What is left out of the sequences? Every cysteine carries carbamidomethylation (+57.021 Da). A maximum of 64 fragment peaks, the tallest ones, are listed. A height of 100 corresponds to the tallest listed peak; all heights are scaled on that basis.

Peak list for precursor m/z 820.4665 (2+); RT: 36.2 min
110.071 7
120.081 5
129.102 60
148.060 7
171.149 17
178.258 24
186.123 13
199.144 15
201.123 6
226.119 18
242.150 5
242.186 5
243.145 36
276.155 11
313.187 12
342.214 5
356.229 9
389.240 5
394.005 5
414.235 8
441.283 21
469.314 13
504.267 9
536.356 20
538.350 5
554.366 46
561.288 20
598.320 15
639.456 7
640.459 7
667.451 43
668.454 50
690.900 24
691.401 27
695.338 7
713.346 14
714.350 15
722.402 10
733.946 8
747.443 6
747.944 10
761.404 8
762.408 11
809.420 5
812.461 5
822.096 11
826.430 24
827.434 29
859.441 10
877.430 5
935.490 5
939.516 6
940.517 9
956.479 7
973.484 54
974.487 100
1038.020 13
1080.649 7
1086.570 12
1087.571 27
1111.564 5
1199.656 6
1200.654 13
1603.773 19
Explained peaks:
  148.060 y1
  504.267 y4
  561.288 y5
  761.404 y7
  973.484 y9
  1086.570 y10
  1199.656 y11
  199.144 b2
  313.187 b3
  441.283 b4
  554.366 b5
  667.451 b6
  536.356 b5-H2O
  171.149 a2
  639.456 a6
  342.214 int. VNK
  356.229 int. NKL
  414.235 int. IGKD
  469.314 int. NKLI
  598.320 int. PDSIGK
Candidate sequences:
  VVNKLIPDSIGKDIE | 0.99
Modifications: none | Theoretical neutral mass: 1638.9192 Da | Error: -0.5 ppm | Explained intensity: 33% | Precursor neutral mass: 1638.918 Da

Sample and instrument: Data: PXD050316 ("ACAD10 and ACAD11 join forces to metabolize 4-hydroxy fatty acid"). The specimen is from Homo sapiens. Sample conditions: material: cell lysate affinity pull-down; extract: anti-HA pull-down. Protein cleavage by Glu-C. Fragmentation: HCD; instrument: Orbitrap Fusion Lumos.